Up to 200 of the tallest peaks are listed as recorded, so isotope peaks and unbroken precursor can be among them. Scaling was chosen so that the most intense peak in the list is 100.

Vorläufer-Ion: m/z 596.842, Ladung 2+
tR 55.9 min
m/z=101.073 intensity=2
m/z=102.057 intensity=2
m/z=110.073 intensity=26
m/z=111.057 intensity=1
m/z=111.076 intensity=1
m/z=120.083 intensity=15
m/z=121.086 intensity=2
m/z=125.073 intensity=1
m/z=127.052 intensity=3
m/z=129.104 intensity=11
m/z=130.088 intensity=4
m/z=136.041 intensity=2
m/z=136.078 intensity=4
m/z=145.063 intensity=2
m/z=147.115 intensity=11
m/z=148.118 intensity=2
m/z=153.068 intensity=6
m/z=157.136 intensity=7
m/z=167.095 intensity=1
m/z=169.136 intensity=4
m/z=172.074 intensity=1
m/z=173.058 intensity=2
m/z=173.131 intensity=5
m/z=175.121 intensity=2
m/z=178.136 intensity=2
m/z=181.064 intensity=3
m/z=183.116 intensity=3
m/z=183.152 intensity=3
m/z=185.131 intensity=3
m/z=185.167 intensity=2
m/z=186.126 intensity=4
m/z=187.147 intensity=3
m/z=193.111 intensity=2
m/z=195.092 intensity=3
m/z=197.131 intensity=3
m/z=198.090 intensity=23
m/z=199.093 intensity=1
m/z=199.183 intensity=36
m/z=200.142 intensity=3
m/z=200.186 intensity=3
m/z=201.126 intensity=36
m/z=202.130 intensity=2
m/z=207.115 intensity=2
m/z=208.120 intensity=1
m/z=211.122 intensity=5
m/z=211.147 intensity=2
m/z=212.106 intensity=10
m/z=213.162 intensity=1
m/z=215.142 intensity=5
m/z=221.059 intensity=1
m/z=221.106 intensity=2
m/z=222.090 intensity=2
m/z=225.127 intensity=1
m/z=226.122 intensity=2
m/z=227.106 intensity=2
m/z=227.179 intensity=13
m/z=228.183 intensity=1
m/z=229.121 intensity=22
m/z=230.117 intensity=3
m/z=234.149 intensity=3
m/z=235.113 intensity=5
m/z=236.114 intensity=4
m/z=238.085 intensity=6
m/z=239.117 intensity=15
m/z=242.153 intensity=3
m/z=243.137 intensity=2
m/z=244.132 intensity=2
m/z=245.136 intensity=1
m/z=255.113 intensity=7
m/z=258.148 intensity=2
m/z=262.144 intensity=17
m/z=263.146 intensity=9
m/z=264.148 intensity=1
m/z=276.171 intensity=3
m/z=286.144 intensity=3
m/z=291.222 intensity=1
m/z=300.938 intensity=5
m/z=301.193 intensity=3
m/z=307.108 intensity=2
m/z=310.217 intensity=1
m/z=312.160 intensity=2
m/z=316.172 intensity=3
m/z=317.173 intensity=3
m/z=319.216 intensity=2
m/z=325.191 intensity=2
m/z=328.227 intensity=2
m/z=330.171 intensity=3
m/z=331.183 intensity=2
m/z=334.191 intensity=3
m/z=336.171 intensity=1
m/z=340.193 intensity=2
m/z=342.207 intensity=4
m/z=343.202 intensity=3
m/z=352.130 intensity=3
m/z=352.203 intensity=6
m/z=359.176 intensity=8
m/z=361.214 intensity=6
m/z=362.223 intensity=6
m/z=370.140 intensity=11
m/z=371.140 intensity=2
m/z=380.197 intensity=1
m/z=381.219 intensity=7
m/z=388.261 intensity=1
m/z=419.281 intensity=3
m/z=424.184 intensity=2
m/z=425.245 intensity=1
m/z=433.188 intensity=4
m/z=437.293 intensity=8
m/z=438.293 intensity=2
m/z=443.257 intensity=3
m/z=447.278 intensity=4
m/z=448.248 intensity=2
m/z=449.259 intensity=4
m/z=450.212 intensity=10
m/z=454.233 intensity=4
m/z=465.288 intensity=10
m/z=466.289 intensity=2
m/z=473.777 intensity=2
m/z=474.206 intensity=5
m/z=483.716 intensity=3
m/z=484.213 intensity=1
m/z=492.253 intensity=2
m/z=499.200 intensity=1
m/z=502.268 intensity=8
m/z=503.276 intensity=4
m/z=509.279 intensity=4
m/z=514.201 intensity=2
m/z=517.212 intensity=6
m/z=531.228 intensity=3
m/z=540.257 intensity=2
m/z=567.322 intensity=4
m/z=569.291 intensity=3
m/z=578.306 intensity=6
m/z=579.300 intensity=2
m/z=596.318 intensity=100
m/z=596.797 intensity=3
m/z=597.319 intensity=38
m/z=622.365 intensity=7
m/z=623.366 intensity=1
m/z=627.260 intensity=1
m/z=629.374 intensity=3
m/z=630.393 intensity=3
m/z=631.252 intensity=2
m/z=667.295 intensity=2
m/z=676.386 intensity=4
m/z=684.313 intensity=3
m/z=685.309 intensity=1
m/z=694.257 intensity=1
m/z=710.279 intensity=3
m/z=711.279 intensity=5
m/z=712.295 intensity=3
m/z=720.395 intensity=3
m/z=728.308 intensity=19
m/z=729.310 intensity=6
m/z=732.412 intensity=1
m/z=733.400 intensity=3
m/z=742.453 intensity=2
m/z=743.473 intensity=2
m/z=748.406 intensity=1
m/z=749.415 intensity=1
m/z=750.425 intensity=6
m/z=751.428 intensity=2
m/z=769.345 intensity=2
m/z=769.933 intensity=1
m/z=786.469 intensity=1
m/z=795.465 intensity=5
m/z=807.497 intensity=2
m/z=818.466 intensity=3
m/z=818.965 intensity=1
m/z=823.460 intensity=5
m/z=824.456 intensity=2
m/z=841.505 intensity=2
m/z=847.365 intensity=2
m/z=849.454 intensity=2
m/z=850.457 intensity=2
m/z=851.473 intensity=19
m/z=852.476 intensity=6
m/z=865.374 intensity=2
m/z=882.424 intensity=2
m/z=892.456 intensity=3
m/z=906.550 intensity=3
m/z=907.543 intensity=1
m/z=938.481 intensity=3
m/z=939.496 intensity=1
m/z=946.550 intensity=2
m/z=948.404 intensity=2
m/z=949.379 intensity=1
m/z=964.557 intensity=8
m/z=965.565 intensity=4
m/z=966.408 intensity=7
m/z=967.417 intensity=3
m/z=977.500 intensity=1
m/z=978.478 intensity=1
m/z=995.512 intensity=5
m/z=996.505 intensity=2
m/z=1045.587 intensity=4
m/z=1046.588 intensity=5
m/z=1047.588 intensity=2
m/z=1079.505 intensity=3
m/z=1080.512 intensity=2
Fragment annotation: y1 +K at 147.115, y2 +S at 234.149, y3 +F at 381.219, y4 +Q at 509.279, y5 +L at 622.365, y6 +Q at 750.425, y7 +T at 851.473, y8 +L at 964.557, b2 +DL at 229.121, b3 +L at 342.207, b4 +T at 443.257, y1-H2O at 129.104, y1-NH3 at 130.088, y4-NH3 at 492.253, y6-H2O at 732.412, y6-NH3 at 733.400, y8-H2O at 946.550, y8-H2O++ at 473.777, b4-H2O at 425.245, a2 at 201.126, internal LLT-H2O at 310.217, internal LTQ-H2O at 325.191, internal LLT at 328.227, internal LTQ at 343.202, imm Q at 101.073, imm F at 120.083, imm F M+1 at 121.086, y1 M+1 at 148.118, a2 M+1 at 202.130, y5 M+1 at 623.366, y6 M+1 at 751.428, y7 M+1 at 852.476, y8 M+1 at 965.565
ID: DLLTQLQFSK
Match confidence: 99%
Modified residues: none | Calculated mass: 1191.6499 Da | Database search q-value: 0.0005 | Protein match: Mga helix-turn-helix domain-containing protein (CKN69_03990, A0A7Z8D029) | Taxon: Carnobacterium divergens | Order taken from the database: D1-L2

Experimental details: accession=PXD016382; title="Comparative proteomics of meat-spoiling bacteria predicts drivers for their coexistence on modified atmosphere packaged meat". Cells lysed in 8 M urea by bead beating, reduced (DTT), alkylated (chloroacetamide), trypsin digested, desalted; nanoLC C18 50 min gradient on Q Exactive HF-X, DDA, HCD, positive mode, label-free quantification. The sample: material: bacterial cells; medium: meat simulation medium; time: exponential growth phase. Proteins were proteolysed with trypsin. Run on Q Exactive HF-X, fragmented with HCD.